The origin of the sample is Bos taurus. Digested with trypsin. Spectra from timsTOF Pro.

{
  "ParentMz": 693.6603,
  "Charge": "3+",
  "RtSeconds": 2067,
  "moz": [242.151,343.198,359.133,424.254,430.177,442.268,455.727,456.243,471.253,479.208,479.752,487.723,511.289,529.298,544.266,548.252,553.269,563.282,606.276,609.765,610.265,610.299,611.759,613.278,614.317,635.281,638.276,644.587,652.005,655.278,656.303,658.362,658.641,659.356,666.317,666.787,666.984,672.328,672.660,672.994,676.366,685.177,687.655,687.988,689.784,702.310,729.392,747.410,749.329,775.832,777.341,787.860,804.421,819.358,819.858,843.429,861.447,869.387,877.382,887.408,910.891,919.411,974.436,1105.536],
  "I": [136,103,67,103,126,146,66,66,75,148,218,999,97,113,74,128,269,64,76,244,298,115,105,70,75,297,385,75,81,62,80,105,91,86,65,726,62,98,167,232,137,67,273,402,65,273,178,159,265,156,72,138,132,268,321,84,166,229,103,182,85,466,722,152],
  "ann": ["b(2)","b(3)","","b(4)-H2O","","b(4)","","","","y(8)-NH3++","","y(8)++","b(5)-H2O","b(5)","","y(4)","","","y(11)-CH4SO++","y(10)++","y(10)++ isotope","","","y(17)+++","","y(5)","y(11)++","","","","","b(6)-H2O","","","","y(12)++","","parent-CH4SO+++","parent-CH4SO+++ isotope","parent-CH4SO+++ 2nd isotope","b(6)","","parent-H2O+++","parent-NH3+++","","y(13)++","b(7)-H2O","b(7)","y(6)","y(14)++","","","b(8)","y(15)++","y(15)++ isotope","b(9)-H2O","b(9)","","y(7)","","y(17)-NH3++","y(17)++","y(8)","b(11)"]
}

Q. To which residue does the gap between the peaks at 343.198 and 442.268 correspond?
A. The gap comes to 99.070. The residue that fits is valine (V), residue mass 99.068.

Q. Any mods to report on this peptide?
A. Yes, list oxidation on M11 and oxidation on M17.

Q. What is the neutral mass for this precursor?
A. M = (m/z − 1.00728) × 3 = 2077.959 Da.

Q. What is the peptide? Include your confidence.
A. IQTVSFAGGPM(ox)PQNSPM(ox)ER (0.99)